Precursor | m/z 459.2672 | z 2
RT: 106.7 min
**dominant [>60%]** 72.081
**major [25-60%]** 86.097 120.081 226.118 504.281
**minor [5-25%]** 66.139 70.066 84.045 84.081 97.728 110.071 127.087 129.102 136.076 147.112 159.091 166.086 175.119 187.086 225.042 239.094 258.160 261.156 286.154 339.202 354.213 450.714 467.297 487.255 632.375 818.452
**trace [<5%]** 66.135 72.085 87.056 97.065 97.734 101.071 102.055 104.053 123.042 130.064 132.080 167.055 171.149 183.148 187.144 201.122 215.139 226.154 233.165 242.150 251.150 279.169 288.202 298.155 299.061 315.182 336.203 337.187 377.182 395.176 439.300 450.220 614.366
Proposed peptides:
#1 VWKPQLF | secure, 98%
Mods: none | Chemical formula: C47H68N10O9 | Theoretical neutral mass: 916.5171 Da | Error: +3.0 ppm | Explained intensity: 68% | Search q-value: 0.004 | Protein match: Large ribosomal subunit protein bL28m (Mrpl28, Q9D1B9) | Location: 104-110 | Species: Mus musculus | Precursor neutral mass: 916.520 Da
Interpreted peaks: 166.086 [y1], 279.169 [y2], 504.281 [y4], 632.375 [y5], 818.452 [y6], 286.154 [b2], 487.255 [y4-NH3], 258.160 [a2], 226.118 [int. PQ], 226.154 [int. KP], 242.150 [int. QL], 315.182 [int. WK], 339.202 [int. PQL], 354.213 [int. KPQ], 467.297 [int. KPQL], 70.066 [Imm-P], 72.081 [Imm-V], 84.045 [Imm-Q-NH3], 84.081 [Imm-K-NH3], 86.097 [Imm-L/I], 101.071 [Imm-Q], 120.081 [Imm-F], 159.091 [Imm-W]

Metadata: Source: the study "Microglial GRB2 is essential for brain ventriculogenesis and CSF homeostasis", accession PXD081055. The origin of the sample is Mus musculus. Sample conditions: material: whole brain; genotype: microglia-specific Grb2 knockout (Cx3cr1-Cre Grb2 fl/fl); health: hydrocephalus. The proteins were cleaved with trypsin. The fragmentation method was HCD, and the measurements were made on Q Exactive Plus.